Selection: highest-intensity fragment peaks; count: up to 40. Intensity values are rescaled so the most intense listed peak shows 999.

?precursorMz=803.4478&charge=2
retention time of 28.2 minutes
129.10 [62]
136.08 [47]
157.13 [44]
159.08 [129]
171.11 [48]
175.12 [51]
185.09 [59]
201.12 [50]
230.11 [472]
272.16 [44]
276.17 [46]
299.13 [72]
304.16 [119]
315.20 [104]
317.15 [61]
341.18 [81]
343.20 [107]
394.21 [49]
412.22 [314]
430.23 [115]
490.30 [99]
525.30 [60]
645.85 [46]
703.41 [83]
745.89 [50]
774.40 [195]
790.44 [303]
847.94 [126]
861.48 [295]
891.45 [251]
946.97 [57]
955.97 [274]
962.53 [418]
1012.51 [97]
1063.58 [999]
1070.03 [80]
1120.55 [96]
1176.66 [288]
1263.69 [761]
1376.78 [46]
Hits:
1) SAAISITTASNVTLTR (99%)
Molecular formula: C67H120N20O25 | Monoisotopic mass: 1604.8733 Da | Error: +4.8 ppm | Intensity explained: 71% | Backbone bonds with an ion: 12 of 15 | Protein match: Ig-like domain-containing protein (Celly_1322, F0RHA8) | Protein positions: 317-332 | Organism: Cellulophaga lytica | Order not shown by the fragments: S1-A2, N11-V12, T13-L14
Labelled peaks: b2 at 159.08, y1 at 175.12, int(IS) at 201.12, b3 at 230.11, int(AIS) at 272.16, y2 at 276.17, a4 at 315.20, b4 at 343.20, b5-H2O at 412.22, b5 at 430.23, y4 at 490.30, b6-H2O at 525.30, y6 at 703.41, y7 at 790.44, y8 at 861.48, y9 at 962.53, y10 at 1063.58, y11 at 1176.66, y12 at 1263.69, y13 at 1376.78

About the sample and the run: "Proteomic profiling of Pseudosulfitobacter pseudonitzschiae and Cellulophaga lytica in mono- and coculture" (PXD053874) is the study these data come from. Organisms in this study: Cellulophaga lytica and Pseudosulfitobacter pseudonitzschiae. Conditions of this sample: material: cells from agar colonies; medium: RMAR agar (1.2% agar). Digested with trypsin. How were the spectra acquired? On Orbitrap Exploris 480, using HCD.